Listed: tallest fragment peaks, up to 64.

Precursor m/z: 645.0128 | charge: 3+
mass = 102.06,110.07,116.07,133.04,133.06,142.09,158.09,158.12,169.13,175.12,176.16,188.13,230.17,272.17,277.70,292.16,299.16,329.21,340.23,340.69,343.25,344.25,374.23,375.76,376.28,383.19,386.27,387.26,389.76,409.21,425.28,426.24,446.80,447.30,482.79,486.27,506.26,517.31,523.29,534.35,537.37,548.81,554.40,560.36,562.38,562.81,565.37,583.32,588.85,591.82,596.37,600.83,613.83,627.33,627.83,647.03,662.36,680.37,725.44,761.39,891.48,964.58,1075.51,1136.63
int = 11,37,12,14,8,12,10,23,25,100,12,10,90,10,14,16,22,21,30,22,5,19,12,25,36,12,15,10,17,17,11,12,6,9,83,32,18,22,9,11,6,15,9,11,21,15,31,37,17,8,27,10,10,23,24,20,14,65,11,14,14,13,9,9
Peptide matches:
1. [TMT6plex]-RPVPVADC[Carbamidomethyl]EPPPVDR - 0.99
Mods: a TMT 6/10/11-plex tag on the N-terminus and carbamidomethylation on C8
Calculated monoisotopic mass: 1932.0090 Da
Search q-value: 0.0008
Source protein: GRB2-associated-binding protein 1 (Gab1, Q9QYY0)
Taxon: Mus musculus
Observed mass: 1932.017 Da
Ion assignments:
175.12,y1+
486.27,y4+
583.32,y5+
292.16,y5++
680.37,y6+
340.69,y6++
386.27,b1+
340.23,b4++
389.76,b5++
425.28,b6++
964.58,b7+
482.79,b7++
562.81,b8++
627.33,b9++
158.09,y1-NH3+
662.36,y6-H2O+
565.37,b3-NH3+
554.40,a3+
383.19,internal-PVAD
409.21,internal-PPVD
506.26,internal-PPPVD
102.06,Imm-E
133.04,Imm-C(cam)
230.17,cleaved tag

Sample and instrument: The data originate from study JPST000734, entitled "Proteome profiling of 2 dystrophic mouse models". The sample is from Mus musculus. The proteins were cleaved with trypsin. The instrument in this experiment was Q Exactive; ions were fragmented by HCD.